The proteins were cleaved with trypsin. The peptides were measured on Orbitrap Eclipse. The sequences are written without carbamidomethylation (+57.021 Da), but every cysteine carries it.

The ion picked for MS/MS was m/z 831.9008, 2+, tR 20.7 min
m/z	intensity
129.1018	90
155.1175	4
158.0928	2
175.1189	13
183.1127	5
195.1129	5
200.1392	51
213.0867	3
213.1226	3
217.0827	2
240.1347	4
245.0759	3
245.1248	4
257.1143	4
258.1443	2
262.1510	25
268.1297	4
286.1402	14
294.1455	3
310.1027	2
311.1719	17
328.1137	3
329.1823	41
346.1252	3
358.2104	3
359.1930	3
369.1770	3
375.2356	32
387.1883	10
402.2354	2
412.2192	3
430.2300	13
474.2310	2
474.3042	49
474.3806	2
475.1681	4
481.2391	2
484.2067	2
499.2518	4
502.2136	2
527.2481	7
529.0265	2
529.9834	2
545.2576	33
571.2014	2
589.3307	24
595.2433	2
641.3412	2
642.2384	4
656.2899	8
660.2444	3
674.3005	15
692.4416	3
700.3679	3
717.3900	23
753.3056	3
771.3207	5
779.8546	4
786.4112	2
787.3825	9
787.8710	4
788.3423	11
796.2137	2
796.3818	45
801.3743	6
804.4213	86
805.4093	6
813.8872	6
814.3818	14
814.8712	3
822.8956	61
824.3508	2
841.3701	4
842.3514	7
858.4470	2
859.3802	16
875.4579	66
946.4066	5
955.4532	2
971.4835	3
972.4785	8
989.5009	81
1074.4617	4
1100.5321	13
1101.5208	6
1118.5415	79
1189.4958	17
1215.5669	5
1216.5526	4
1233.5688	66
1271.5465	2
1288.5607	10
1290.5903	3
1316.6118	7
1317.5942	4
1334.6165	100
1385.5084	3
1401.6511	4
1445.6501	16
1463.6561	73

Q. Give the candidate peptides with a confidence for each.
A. AKETDENASQDVLSR
Confidence: firm, 99%

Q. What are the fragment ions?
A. 158.0928 y1-NH3, 175.1189 y1, 183.1127 b2-NH3, 200.1392 b2, 217.0827 internal TD, 240.1347 internal KE-H2O, 245.0759 internal DE, 245.1248 y2-NH3, 258.1443 internal KE, 262.1510 y2, 311.1719 b3-H2O, 328.1137 internal ETD-H2O, 329.1823 b3, 346.1252 internal ETD, 358.2104 y3-NH3, 359.1930 internal KET, 375.2356 y3, 402.2354 a4, 412.2192 b4-H2O, 430.2300 b4, 474.3042 y4, 475.1681 internal ETDE, 527.2481 b5-H2O, 545.2576 b5, 589.3307 y5, 656.2899 b6-H2O, 674.3005 b6, 700.3679 y6-NH3, 717.3900 y6, 771.3207 b7-NH3, 786.4112 y7-H2O, 787.8710 y14-NH3 2+, 788.3423 b7, 796.3818 y14 2+, 804.4213 y7, 822.8956 parent-H2O 2+, 841.3701 b8-H2O, 842.3514 b8-NH3, 859.3802 b8, 875.4579 y8, 946.4066 b9, 971.4835 y9-H2O, 972.4785 y9-NH3, 989.5009 y9, 1074.4617 b10, 1100.5321 y10-H2O, 1101.5208 y10-NH3, 1118.5415 y10, 1189.4958 b11, 1215.5669 y11-H2O, 1216.5526 y11-NH3, 1233.5688 y11, 1271.5465 b12-NH3, 1288.5607 b12, 1316.6118 y12-H2O, 1317.5942 y12-NH3, 1334.6165 y12, 1401.6511 b13, 1445.6501 y13-H2O, 1463.6561 y13

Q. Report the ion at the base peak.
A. The signal at m/z 1334.6165 corresponds to y12, namely the last 12 residues (TDENASQDVLSR), charge 1+.

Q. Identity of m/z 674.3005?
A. What appears at m/z 674.3005 is b6, namely the first 6 residues (AKETDE), charge 1+.

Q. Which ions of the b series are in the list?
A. b2, b3, b4, b5, b6, b7, b8, b9, b10, b11, b12 and b13.